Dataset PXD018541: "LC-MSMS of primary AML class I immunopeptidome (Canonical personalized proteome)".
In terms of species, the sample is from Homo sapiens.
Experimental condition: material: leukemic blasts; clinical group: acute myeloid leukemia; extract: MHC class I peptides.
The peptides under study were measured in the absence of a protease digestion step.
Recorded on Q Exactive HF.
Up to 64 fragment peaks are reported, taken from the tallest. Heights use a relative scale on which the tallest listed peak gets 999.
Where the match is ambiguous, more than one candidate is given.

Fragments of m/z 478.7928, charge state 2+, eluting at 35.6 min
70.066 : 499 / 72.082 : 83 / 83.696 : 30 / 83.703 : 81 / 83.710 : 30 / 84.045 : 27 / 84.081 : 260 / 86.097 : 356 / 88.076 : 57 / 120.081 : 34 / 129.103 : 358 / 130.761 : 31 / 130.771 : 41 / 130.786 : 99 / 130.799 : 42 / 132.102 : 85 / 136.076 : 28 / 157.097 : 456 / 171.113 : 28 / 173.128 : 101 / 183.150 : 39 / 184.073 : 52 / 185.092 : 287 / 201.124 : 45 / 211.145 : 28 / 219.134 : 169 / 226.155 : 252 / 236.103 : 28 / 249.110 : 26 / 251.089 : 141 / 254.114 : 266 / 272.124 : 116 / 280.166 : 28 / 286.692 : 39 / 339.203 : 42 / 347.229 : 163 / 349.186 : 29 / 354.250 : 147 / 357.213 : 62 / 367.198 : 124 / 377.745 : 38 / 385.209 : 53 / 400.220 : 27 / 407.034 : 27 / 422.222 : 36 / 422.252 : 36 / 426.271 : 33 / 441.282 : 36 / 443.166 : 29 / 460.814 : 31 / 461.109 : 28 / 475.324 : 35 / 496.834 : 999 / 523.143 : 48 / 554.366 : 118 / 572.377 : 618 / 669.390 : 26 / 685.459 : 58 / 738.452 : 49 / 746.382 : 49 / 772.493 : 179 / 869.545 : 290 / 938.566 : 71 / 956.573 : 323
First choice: SPSIPSKKL (moderate, 75%)
Annotation:
70.066 : 499 imm. P / 72.082 : 83 unknown / 83.696 : 30 unknown / 83.703 : 81 unknown / 83.710 : 30 unknown / 84.045 : 27 unknown / 84.081 : 260 imm. K-NH3 / 86.097 : 356 imm. L/I / 88.076 : 57 unknown / 120.081 : 34 unknown / 129.103 : 358 unknown / 130.761 : 31 unknown / 130.771 : 41 unknown / 130.786 : 99 unknown / 130.799 : 42 unknown / 132.102 : 85 y1 / 136.076 : 28 unknown / 157.097 : 456 a2 / 171.113 : 28 unknown / 173.128 : 101 int SI-CO / 183.150 : 39 int IP-CO / 184.073 : 52 unknown / 185.092 : 287 b2 / 201.124 : 45 int SI / 211.145 : 28 int IP / 219.134 : 169 unknown / 226.155 : 252 unknown / 236.103 : 28 unknown / 249.110 : 26 unknown / 251.089 : 141 unknown / 254.114 : 266 b3-H2O / 272.124 : 116 b3 / 280.166 : 28 unknown / 286.692 : 39 y5^2 / 339.203 : 42 unknown / 347.229 : 163 unknown / 349.186 : 29 unknown / 354.250 : 147 unknown / 357.213 : 62 a4 / 367.198 : 124 b4-H2O / 377.745 : 38 y7-H2O^2 / 385.209 : 53 b4 / 400.220 : 27 unknown / 407.034 : 27 unknown / 422.222 : 36 unknown / 422.252 : 36 unknown / 426.271 : 33 y8-H2O^2 / 441.282 : 36 int PSKK / 443.166 : 29 unknown / 460.814 : 31 unknown / 461.109 : 28 unknown / 475.324 : 35 y4 / 496.834 : 999 unknown / 523.143 : 48 unknown / 554.366 : 118 y5-H2O / 572.377 : 618 y5 / 669.390 : 26 unknown / 685.459 : 58 y6 / 738.452 : 49 unknown / 746.382 : 49 unknown / 772.493 : 179 y7 / 869.545 : 290 y8 / 938.566 : 71 unknown / 956.573 : 323 prec